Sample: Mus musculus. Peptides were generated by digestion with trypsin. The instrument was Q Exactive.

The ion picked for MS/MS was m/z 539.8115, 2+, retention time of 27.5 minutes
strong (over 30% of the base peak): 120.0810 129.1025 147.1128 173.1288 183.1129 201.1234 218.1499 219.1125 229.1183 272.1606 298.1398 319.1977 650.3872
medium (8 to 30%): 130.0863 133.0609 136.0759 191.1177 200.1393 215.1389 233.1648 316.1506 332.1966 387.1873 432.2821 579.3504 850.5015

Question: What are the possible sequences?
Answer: {"LDSLAFLTAK": "near certain"}

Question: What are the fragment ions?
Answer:
147.1128,y1 +K
218.1499,y2 +A
319.1977,y3 +T
432.2821,y4 +L
579.3504,y5 +F
650.3872,y6 +A
850.5015,y8 +SL
229.1183,b2 +LD
316.1506,b3 +S
129.1025,y1-18
130.0863,y1-17
200.1393,y2-18
298.1398,b3-18
201.1234,a2
191.1177,int AF-28
215.1389,int LT
219.1125,int AF
272.1606,int SLA
332.1966,int LAF
387.1873,int DSLA
120.0810,imm. F

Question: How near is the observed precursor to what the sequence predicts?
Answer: theoretical_mz=539.8108; error=+1.3 ppm.

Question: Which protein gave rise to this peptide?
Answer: Nebulin-related-anchoring protein (Nrap, Q80XB4), residues 799 to 808.